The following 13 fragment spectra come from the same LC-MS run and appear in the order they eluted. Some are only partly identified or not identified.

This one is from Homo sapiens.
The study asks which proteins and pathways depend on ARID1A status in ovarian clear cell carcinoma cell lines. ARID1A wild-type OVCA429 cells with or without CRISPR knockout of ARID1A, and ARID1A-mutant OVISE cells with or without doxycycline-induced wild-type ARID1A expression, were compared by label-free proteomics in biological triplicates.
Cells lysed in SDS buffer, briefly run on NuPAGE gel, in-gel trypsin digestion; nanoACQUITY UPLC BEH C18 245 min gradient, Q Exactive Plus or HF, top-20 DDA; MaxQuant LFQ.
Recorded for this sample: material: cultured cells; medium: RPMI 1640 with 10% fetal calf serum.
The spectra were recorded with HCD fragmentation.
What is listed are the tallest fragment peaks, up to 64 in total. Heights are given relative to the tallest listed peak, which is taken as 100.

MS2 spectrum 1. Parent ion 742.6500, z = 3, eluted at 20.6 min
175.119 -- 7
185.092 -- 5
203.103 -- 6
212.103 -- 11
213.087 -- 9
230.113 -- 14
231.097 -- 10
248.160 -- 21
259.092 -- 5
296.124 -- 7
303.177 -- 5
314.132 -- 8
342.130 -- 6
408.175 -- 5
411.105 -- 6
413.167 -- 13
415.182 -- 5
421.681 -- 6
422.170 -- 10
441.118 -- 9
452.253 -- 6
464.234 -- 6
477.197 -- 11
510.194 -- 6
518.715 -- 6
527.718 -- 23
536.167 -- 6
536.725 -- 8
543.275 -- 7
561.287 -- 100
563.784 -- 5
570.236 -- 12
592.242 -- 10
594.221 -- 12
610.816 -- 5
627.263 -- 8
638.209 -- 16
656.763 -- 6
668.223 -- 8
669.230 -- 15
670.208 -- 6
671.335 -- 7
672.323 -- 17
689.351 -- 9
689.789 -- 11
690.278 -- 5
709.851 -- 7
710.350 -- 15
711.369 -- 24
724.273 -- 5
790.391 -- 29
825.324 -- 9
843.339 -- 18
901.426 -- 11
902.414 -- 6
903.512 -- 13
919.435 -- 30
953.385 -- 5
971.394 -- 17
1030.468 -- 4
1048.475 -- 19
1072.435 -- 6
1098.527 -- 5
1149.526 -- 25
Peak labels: 248.160 -> y2 | 464.234 -> y4 | 561.287 -> y5 | 689.351 -> y6 | 790.391 -> y7 | 919.435 -> y8 | 1048.475 -> y9 | 1149.526 -> y10 | 543.275 -> y5-H2O | 671.335 -> y6-H2O | 672.323 -> y6-NH3 | 901.426 -> y8-H2O | 902.414 -> y8-NH3 | 1030.468 -> y9-H2O | 953.385 -> y17-H2O++ | 296.124 -> int(PSE-H2O) | 314.132 -> int(PSE) | 415.182 -> int(PSET)
Sequences that fit: {"(+42.01)-M(+15.99)LDEEGDTQTEETQPSETK": "strong"}
Elemental formula: C88H140N22O43S; Protein match: Eukaryotic translation initiation factor 2 subunit 2 (EIF2S2, P20042); Location: 24-42; Species: Homo sapiens

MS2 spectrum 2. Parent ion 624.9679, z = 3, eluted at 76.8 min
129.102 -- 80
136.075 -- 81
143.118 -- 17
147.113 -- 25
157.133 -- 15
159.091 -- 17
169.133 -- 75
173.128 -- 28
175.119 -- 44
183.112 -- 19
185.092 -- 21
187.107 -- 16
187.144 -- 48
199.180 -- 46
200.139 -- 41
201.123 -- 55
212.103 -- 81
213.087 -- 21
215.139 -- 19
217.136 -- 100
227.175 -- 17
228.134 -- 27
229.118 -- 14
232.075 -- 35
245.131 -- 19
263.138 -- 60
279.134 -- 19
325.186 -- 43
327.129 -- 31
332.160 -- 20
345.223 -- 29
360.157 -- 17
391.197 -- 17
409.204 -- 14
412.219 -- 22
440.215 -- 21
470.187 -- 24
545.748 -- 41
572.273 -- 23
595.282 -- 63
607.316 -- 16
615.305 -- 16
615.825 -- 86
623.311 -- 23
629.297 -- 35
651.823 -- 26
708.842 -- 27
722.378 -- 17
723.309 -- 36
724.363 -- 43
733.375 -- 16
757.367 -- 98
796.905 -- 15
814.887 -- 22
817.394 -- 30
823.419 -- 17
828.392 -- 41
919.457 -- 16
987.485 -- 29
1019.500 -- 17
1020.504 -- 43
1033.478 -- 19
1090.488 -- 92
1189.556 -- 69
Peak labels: 817.394 -> y7 | 409.204 -> y7++ | 1033.478 -> y9 | 1090.488 -> y10 | 545.748 -> y10++ | 1189.556 -> y11 | 595.282 -> y11++ | 651.823 -> y12++ | 708.842 -> y13++ | 757.367 -> y14++ | 814.887 -> y15++ | 245.131 -> b2 | 360.157 -> b3 | 217.136 -> a2 | 332.160 -> a3 | 325.186 -> int(PNI) | 327.129 -> int(DPN) | 440.215 -> int(DPNI) | 136.075 -> Imm-Y
Sequences that fit: {"IMDPNIVGSEHYDVARG": "very strong"}
Elemental formula: C80H125N23O27S; Protein match: ATP synthase F(1) complex subunit beta, mitochondrial (ATP5F1B, P06576); Location: 407-423; Species: Homo sapiens

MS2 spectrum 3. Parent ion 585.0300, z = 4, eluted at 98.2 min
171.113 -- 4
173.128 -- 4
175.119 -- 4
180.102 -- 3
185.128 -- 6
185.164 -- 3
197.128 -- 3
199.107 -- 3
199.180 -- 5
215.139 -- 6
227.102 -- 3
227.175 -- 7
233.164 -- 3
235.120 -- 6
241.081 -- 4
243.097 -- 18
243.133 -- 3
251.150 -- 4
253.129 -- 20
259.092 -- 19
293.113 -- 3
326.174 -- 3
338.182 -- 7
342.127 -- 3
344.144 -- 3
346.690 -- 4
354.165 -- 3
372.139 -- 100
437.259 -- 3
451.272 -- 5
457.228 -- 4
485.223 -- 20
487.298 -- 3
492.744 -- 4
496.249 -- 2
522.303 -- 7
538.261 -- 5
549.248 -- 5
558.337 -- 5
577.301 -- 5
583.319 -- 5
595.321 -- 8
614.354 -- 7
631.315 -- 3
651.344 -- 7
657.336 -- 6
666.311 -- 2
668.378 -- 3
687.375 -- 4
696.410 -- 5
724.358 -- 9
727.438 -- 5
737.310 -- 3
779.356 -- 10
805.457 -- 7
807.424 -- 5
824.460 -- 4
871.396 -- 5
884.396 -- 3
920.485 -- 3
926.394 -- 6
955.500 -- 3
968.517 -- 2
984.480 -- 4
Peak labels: 583.319 -> y5 | 696.410 -> y6 | 824.460 -> y7 | 955.500 -> y8 | 666.311 -> y11++ | 779.356 -> y13++ | 338.182 -> b3 | 522.303 -> b5 | 651.344 -> b6 | 326.174 -> b6++ | 173.128 -> a2
Sequences that fit: {"SIHLAEQPEDC(+57.02)TMQLADHIK selected as M+1": "strong"}
Elemental formula: C98H158N28O34S2; Protein match: Dynactin subunit 1 (DCTN1, Q14203); Location: 732-751; Species: Homo sapiens

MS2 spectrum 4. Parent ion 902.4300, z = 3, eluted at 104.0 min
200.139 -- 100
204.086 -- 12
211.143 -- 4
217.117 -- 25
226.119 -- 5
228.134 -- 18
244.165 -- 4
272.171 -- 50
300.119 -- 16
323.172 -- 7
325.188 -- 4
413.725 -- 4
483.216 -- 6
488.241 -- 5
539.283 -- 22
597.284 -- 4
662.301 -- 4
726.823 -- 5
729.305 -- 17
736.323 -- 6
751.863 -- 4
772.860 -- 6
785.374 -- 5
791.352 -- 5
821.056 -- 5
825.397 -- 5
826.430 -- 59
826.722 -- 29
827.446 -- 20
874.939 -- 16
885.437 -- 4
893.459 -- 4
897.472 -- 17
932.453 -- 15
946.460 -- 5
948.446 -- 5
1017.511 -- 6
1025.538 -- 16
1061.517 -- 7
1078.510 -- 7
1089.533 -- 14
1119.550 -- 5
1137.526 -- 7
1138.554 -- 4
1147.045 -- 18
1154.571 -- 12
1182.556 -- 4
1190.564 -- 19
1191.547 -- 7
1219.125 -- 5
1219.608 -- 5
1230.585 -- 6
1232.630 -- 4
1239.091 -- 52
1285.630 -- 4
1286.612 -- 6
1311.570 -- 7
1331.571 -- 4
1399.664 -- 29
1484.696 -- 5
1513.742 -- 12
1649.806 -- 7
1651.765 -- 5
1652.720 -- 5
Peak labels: 272.171 -> y2 | 488.241 -> y4 | 826.430 -> y7 | 413.725 -> y7++ | 897.472 -> y8 | 1025.538 -> y9 | 1154.571 -> y10 | 1285.630 -> y11 | 1399.664 -> y12 | 1649.806 -> y14 | 825.397 -> y14++ | 874.939 -> y15++ | 932.453 -> y16++ | 1017.511 -> y18++ | 1089.533 -> y20++ | 1147.045 -> y21++ | 1190.564 -> y22++ | 1239.091 -> y23++ | 228.134 -> b2 | 325.188 -> b3 | 1230.585 -> y23-NH3++ | 1286.612 -> y24-H2O++ | 200.139 -> a2 | 211.143 -> int(LP) | 300.119 -> int(PSD)
Sequences that fit: {"NLPSDGSAVDVHINMEQAPIQSEPR selected as M+1": "moderate", "N(+0.98)LPSDGSAVDVHINMEQAPIQSEPR": "very weak"}
A deamidated peptide is hard to tell from a heavier isotope of the unmodified one.
Protein match: Large proline-rich protein BAG6 (BAG6, P46379); Location: 139-163; Species: Homo sapiens

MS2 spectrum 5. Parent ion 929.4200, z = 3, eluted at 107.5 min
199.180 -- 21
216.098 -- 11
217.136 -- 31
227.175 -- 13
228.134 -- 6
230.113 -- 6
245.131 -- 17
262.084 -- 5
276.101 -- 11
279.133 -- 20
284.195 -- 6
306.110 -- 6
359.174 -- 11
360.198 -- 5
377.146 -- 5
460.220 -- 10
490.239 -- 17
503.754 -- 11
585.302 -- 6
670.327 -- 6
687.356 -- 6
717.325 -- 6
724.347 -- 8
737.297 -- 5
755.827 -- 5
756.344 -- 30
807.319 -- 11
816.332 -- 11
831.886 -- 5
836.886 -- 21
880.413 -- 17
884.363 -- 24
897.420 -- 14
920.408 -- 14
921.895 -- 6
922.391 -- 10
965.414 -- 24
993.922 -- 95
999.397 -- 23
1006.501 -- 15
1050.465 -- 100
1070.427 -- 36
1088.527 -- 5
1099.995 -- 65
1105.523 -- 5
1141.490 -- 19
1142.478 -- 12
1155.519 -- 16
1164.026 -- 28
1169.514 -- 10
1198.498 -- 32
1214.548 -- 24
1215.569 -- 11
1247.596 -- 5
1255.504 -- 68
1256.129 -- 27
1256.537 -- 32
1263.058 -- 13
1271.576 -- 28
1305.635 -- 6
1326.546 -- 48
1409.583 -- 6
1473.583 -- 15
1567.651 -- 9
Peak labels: 1006.501 -> y8 | 503.754 -> y8++ | 756.344 -> y12++ | 921.895 -> y15++ | 965.414 -> y16++ | 993.922 -> y17++ | 1050.465 -> y18++ | 1099.995 -> y19++ | 1164.026 -> y20++ | 1214.548 -> y21++ | 1271.576 -> y22++ | 245.131 -> b2 | 359.174 -> b3 | 460.220 -> b4 | 1155.519 -> y20-NH3++ | 1263.058 -> y22-NH3++ | 670.327 -> b6-NH3 | 217.136 -> a2 | 216.098 -> int(NT) | 228.134 -> int(LN) | 230.113 -> int(TQ) | 377.146 -> int(DNF) | 922.391 -> y15++ isotope
Sequences that fit: {"MLNTQVLGSSEDNFEDSSQFRPER": "strong"}
Elemental formula: C116H180N34O44S; Protein match: 1,25-dihydroxyvitamin D(3) 24-hydroxylase, mitochondrial (CYP24A1, Q07973); Location: 416-439; Species: Homo sapiens

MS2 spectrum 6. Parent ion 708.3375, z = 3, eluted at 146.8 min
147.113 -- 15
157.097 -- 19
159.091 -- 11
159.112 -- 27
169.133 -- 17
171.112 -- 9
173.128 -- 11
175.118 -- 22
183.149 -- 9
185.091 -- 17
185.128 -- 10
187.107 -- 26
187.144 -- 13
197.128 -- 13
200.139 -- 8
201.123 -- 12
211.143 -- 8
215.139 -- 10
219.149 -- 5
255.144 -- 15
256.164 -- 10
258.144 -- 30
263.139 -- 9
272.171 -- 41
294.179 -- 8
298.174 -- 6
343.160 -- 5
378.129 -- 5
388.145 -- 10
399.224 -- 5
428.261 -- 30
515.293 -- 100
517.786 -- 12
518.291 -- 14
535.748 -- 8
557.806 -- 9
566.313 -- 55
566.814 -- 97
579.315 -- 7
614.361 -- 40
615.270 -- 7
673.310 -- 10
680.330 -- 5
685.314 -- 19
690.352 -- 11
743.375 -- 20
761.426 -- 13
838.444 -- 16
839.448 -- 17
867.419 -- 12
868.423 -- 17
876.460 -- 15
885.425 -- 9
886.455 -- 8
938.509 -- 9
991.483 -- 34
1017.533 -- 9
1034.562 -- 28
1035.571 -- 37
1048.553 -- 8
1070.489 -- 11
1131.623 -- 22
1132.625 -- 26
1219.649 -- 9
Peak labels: 175.118 -> y1 | 272.171 -> y2 | 428.261 -> y4 | 515.293 -> y5 | 614.361 -> y6 | 761.426 -> y7 | 876.460 -> y8 | 991.483 -> y9 | 187.107 -> b2 | 258.144 -> b3 | 255.144 -> y2-NH3 | 159.112 -> a2 | 343.160 -> int(AVGD) | 378.129 -> int(DDF)
Sequences that fit: {"SVAVGDFNGDGIDDFVSGVPR": "very strong"}
Elemental formula: C92H139N25O33; Protein match: Integrin alpha-V (ITGAV, P06756); Location: 255-275; Species: Homo sapiens

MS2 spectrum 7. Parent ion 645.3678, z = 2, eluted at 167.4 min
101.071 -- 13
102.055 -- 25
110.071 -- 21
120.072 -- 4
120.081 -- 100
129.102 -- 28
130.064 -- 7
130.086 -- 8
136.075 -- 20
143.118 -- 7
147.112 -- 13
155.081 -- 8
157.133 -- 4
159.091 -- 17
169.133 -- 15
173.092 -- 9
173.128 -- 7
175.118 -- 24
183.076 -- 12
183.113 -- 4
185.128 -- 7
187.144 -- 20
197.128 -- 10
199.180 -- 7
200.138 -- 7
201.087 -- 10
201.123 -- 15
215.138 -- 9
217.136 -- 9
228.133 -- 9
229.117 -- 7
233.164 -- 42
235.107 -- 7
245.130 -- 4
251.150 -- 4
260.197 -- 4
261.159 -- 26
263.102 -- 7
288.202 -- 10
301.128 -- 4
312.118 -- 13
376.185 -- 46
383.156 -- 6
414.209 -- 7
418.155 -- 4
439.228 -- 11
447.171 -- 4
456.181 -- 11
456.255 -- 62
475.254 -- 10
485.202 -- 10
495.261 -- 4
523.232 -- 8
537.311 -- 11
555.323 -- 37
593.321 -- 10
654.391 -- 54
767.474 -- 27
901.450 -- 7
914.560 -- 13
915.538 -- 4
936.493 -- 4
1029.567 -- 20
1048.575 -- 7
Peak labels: 175.118 -> y1 | 456.255 -> y4 | 555.323 -> y5 | 654.391 -> y6 | 767.474 -> y7 | 1029.567 -> y9 | 261.159 -> b2 | 376.185 -> b3 | 439.228 -> y4-NH3 | 537.311 -> y5-H2O | 233.164 -> a2 | 169.133 -> int(VP-CO) | 197.128 -> int(VP) | 201.123 -> int(LD-CO) | 229.117 -> int(LD) | 235.107 -> int(DF-CO) | 263.102 -> int(DF) | 475.254 -> int(DFLV) | 120.081 -> Imm-F
Sequences that fit: {"FLDFLVVPPSR": "very strong"}
Elemental formula: C63H96N14O15; Protein match: DNA-directed RNA polymerase I subunit RPA1 (POLR1A, O95602); Location: 298-308; Species: Homo sapiens

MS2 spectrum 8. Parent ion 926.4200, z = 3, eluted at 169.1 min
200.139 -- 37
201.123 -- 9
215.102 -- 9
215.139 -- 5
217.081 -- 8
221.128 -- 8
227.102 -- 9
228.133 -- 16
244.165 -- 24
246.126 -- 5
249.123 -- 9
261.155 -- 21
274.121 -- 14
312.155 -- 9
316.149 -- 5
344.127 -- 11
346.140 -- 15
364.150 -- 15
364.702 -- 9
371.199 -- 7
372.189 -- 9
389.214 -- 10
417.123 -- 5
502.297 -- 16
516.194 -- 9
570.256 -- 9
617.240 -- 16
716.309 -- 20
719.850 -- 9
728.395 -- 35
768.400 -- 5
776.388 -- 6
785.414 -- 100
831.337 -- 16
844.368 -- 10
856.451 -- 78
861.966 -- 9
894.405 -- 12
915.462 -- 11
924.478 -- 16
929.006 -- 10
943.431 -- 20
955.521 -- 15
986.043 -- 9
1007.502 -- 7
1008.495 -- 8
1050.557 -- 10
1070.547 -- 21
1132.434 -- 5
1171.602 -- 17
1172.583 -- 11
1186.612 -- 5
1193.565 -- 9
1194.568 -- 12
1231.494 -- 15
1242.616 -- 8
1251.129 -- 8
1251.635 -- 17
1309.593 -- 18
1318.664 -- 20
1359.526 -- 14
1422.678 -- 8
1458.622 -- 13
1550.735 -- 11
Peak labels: 261.155 -> y2 | 389.214 -> y3 | 502.297 -> y4 | 728.395 -> y6 | 364.702 -> y6++ | 785.414 -> y7 | 856.451 -> y8 | 955.521 -> y9 | 1070.547 -> y10 | 1171.602 -> y11 | 1318.664 -> y12 | 228.133 -> b2 | 844.368 -> b7 | 943.431 -> b8 | 1458.622 -> b13 | 372.189 -> y3-NH3 | 200.139 -> a2 | 215.102 -> int(VD) | 217.081 -> int(TD) | 221.128 -> int(FT-CO) | 227.102 -> int(PE) | 246.126 -> int(C(+57.02)L-CO) | 249.123 -> int(FT) | 274.121 -> int(C(+57.02)L) | 316.149 -> int(TDV) | 344.127 -> int(PMD) | 346.140 -> int(FTD-H2O) | 364.150 -> int(FTD) | 417.123 -> int(DEDG) | 617.240 -> int(PMDC(+57.02)L) | 716.309 -> int(PMDC(+57.02)LV)
Sequences that fit: {"NLPMDC(+57.02)LVDEDGVFTDVAGPELQNK selected as M+1": "strong"}
Elemental formula: C118H186N30O43S2; Protein match: Isoleucine--tRNA ligase, mitochondrial (IARS2, Q9NSE4); Location: 409-433; Species: Homo sapiens

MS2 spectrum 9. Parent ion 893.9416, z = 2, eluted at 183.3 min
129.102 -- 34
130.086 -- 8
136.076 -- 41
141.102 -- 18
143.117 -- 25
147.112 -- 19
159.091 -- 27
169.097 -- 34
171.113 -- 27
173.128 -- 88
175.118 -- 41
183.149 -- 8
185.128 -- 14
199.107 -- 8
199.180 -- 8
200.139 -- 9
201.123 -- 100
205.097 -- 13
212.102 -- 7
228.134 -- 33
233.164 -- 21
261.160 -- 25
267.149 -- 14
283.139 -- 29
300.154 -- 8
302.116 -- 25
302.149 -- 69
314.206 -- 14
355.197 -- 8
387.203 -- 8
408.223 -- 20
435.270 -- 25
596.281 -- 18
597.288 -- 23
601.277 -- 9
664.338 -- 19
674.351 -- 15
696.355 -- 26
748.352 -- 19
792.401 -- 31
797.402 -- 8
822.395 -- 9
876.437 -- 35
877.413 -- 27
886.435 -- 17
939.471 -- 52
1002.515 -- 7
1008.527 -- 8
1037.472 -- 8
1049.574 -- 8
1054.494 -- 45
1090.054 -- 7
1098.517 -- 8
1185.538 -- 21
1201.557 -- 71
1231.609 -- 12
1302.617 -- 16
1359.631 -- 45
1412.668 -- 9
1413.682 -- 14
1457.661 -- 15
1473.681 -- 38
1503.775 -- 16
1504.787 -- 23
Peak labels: 175.118 -> y1 | 435.270 -> y3 | 664.338 -> y5 | 792.401 -> y6 | 939.471 -> y7 | 1054.494 -> y8 | 1201.557 -> y9 | 601.277 -> y9++ | 1302.617 -> y10 | 1359.631 -> y11 | 1473.681 -> y12 | 201.123 -> b2 | 314.206 -> b3 | 1037.472 -> y8-NH3 | 173.128 -> a2 | 200.139 -> int(LN-CO) | 228.134 -> int(LN) | 233.164 -> int(FL-CO) | 261.160 -> int(FL)
Sequences that fit: {"SLLNGTFDFQNDFLR": "very strong"}
Elemental formula: C81H119N21O25; Protein match: Signal recognition particle receptor subunit alpha (SRPRA, P08240); Location: 105-119; Species: Homo sapiens

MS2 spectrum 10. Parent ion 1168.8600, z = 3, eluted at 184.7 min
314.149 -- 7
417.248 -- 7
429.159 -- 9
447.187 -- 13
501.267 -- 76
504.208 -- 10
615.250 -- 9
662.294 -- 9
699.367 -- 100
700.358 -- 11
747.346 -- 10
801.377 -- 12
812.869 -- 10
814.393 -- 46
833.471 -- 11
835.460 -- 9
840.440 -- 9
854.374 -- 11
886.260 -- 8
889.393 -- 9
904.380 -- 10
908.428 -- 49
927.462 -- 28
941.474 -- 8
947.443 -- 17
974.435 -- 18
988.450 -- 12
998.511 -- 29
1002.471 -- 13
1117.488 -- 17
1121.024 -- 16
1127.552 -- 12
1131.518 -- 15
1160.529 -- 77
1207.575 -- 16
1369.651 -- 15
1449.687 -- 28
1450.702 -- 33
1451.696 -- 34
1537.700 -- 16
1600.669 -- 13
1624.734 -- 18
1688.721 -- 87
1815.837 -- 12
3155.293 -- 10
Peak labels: 501.267 -> y4 | 699.367 -> y6 | 814.393 -> y7 | 927.462 -> y8 | 998.511 -> y9 | 1369.651 -> y12 | 1815.837 -> y16 | 908.428 -> y16++ | 447.187 -> int(PGYE) | 504.208 -> int(PGYEG)
Sequences that fit: {"C(+57.02)WVESWMTRPDLQPGYEGWQALDPTPQEK": "strong"}
Elemental formula: C157H226N40O48S2; Protein match: Protein-glutamine gamma-glutamyltransferase 2 (TGM2, P21980); Location: 336-364; Species: Homo sapiens

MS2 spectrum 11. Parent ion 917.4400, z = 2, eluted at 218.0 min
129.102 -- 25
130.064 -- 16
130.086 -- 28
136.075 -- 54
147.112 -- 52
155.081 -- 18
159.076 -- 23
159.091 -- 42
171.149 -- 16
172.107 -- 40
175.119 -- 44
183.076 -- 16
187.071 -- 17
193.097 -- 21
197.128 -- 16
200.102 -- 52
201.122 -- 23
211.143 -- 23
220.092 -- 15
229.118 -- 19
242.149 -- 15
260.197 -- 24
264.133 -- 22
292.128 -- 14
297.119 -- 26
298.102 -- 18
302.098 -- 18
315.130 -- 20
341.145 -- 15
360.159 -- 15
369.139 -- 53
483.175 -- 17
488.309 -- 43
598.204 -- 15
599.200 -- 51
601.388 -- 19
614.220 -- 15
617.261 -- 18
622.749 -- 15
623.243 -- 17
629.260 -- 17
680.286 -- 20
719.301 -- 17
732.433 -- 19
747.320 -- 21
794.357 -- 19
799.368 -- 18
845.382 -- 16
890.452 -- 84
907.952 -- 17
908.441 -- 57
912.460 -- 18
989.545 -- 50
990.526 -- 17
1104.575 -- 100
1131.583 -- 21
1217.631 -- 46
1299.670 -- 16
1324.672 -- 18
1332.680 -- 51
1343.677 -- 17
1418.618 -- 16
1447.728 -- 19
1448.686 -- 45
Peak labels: 147.112 -> y1 | 260.197 -> y2 | 488.309 -> y4 | 601.388 -> y5 | 732.433 -> y6 | 989.545 -> y8 | 1104.575 -> y9 | 1332.680 -> y11 | 1447.728 -> y12 | 200.102 -> b2 | 315.130 -> b3 | 129.102 -> y1-H2O | 130.086 -> y1-NH3 | 183.076 -> b2-NH3 | 297.119 -> b3-H2O | 298.102 -> b3-NH3 | 369.139 -> b4-NH3 | 483.175 -> b5-H2O | 598.204 -> b6-H2O | 599.200 -> b6-NH3 | 172.107 -> a2 | 908.441 -> precursor-NH3++ | 159.076 -> int(AD-CO) | 187.071 -> int(AD) | 201.122 -> int(DI-CO) | 229.118 -> int(DI) | 302.098 -> int(DAD) | 360.159 -> int(MLD) | 159.091 -> Imm-W
Sequences that fit: {"QADADDIDAWMLDILK selected as M+1": "strong"}
Elemental formula: C80H125N19O28S; Protein match: Spectrin beta chain, non-erythrocytic 1 (SPTBN1, Q01082); Location: 750-765; Species: Homo sapiens

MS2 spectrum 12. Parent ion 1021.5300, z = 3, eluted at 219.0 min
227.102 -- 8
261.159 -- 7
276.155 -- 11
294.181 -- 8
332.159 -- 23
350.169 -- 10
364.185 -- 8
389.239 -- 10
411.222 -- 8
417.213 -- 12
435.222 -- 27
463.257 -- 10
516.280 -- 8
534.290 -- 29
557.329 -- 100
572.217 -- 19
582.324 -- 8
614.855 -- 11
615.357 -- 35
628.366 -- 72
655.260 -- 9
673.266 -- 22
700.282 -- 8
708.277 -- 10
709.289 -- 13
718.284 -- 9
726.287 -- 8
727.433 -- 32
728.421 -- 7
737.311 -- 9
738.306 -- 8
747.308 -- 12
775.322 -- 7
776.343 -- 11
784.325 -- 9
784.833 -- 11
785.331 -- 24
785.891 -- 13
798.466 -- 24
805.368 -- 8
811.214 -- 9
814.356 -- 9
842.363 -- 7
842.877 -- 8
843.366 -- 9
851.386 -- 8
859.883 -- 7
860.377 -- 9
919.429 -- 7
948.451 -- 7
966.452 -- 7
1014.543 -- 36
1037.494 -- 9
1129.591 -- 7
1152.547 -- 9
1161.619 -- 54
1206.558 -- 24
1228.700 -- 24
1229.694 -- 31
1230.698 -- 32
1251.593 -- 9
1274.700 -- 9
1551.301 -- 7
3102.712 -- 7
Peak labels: 276.155 -> y2 | 389.239 -> y3 | 557.329 -> y5 | 628.366 -> y6 | 727.433 -> y7 | 798.466 -> y8 | 1014.543 -> y10 | 1161.619 -> y11 | 1274.700 -> y12 | 350.169 -> b3 | 463.257 -> b4 | 534.290 -> b5 | 1206.558 -> b11 | 332.159 -> b3-H2O | 516.280 -> b5-H2O | 227.102 -> int(PE) | 261.159 -> int(LF) | 364.185 -> int(SYL) | 411.222 -> int(LAPE) | 435.222 -> int(SYLA) | 572.217 -> int(PESEE) | 582.324 -> int(PLTAAQ) | 673.266 -> int(PESEET)
Sequences that fit: {"VSYLAPESEETPLTAAQLFSEAVAPAIEK selected as M+1": "strong"}
Elemental formula: C138H217N31O47; Protein match: Large ribosomal subunit protein mL41 (MRPL41, Q8IXM3); Location: 74-102; Species: Homo sapiens

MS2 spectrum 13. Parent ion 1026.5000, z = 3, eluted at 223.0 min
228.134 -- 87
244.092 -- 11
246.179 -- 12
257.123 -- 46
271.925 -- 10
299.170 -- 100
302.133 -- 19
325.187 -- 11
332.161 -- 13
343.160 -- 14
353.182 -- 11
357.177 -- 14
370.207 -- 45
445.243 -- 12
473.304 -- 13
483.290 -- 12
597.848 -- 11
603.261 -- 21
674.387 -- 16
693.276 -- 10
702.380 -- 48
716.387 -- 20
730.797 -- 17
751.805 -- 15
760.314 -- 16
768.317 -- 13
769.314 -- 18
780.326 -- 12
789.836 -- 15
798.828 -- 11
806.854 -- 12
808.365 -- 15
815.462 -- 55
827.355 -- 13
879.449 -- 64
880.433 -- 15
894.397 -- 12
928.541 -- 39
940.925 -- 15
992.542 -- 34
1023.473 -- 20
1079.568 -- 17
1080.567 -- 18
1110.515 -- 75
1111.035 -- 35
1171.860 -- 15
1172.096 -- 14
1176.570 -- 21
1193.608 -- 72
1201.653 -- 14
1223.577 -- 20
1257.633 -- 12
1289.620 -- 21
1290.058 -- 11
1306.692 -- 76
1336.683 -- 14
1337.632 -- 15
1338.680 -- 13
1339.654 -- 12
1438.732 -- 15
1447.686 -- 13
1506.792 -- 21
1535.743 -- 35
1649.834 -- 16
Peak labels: 603.261 -> y4 | 302.133 -> y4++ | 1023.473 -> y8 | 1110.515 -> y9 | 1223.577 -> y10 | 1336.683 -> y11 | 1535.743 -> y13 | 228.134 -> b2 | 299.170 -> b3 | 370.207 -> b4 | 483.290 -> b5 | 1447.686 -> y12-NH3 | 880.433 -> y15-H2O++ | 353.182 -> b4-NH3 | 257.123 -> int(NAA) | 357.177 -> int(IQD)
Sequences that fit: {"INAAIQDMPESEEIAQLLSGSYIHYFH selected as M+1": "strong"}
Elemental formula: C138H206N34O44S; Protein match: CDK5 regulatory subunit-associated protein 3 (CDK5RAP3, Q96JB5); Location: 41-67; Species: Homo sapiens